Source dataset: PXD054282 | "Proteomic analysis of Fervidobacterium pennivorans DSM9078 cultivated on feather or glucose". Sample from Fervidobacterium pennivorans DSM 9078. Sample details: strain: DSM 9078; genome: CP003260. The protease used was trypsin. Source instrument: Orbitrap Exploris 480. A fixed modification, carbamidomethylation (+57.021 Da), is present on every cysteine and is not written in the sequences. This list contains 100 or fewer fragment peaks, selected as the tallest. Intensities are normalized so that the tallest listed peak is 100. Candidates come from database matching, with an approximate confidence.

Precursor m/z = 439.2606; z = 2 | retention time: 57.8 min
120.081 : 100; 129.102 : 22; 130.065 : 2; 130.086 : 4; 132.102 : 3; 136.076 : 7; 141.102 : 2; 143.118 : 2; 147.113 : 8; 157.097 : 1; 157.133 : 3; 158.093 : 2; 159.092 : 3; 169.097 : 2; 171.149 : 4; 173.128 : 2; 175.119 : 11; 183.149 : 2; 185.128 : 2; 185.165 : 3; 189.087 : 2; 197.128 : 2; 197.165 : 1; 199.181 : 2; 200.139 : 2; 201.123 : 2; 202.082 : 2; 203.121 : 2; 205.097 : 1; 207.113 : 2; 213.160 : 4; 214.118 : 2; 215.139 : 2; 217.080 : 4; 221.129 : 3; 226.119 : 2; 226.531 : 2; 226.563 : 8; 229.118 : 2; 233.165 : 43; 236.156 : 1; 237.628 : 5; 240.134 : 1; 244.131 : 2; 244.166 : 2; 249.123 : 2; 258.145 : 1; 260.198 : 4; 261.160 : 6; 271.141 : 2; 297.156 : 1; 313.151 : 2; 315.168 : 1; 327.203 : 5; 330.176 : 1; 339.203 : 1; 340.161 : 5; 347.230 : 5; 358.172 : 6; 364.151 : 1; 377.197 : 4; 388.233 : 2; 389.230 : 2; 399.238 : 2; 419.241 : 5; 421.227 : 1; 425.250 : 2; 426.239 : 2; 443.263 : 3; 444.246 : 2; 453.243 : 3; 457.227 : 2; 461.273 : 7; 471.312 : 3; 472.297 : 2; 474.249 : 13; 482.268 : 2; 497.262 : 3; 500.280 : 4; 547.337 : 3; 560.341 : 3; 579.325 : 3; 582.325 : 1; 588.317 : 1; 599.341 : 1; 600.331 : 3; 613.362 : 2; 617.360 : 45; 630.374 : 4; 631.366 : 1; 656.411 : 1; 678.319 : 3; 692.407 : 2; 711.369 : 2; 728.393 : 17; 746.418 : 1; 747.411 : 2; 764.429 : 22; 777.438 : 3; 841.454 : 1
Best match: LFGVNSLK
Confidence: 0.99
Elemental formula: C41H68N10O11
Calculated mass: 876.5069 Da
Error: -0.3 ppm
Share of listed intensity explained: 59%
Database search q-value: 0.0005
Protein match: DUF503 domain-containing protein (Ferpe_0963, H9UC30)
Location: 18-25
Neutral mass: 876.507 Da
Order taken from the database: none
Assigned peaks: 120.081 (Imm-F) | 617.360 (y6) | 233.165 (a2) | 764.429 (y7) | 129.102 (y1-H2O) | 147.113 (y1) | 461.273 (y4) | 358.172 (int(GVNS)) | 261.160 (b2) | 347.230 (y3) | 260.198 (y2) | 130.086 (y1-NH3) | 443.263 (y4-H2O) | 560.341 (y5) | 600.331 (y6-NH3) | 202.082 (int(NS)) | 271.141 (int(GVN)) | 399.238 (b4-H2O) | 444.246 (y4-NH3) | 201.123 (int(SL)) | 173.128 (int(SL-CO)) | 214.118 (int(VN)) | 747.411 (y7-NH3) | 157.097 (int(GV)) | 205.097 (int(FG)) | 315.168 (int(NSL)) | 746.418 (y7-H2O) | 297.156 (int(NSL-H2O))
Probably co-isolated: RLETLDIPAMR, charge 3, m/z 438.91; its peaks: 175.119 (y1) | 377.197 (y3) | 474.249 (y4) | 500.280 (b4) | 728.393 (b6)